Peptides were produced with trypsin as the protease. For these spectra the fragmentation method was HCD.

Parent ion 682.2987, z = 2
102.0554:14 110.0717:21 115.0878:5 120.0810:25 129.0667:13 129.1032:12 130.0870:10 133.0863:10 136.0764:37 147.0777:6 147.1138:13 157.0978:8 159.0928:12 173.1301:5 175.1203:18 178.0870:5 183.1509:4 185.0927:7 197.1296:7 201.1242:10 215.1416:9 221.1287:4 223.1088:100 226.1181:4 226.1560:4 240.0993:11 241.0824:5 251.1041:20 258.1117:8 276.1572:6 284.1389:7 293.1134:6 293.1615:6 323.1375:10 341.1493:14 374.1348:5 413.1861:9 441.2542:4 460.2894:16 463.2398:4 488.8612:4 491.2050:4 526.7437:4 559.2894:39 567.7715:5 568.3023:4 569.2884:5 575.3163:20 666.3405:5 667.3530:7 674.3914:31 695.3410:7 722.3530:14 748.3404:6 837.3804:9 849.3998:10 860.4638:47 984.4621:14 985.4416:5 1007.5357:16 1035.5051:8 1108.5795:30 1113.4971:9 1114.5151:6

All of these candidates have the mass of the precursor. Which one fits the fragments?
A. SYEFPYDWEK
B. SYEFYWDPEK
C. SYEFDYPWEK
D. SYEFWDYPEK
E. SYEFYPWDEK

Option C, SYEFDYPWEK. Matching b and y ions: 6 for A, 6 for B, 8 for C, 6 for D and 6 for E.

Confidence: confident, 99%
Labelled peaks:
  223.11 a2
  559.29 y4
  136.08 Imm-Y
  120.08 Imm-F
  251.10 b2
  984.46 y7
  722.35 y5
  102.06 Imm-E
  147.11 y1
  129.10 y1-18
  159.09 Imm-W
  130.09 y1-17
  1113.50 y8
  837.38 y6
  413.19 internal-PWE
  276.16 y2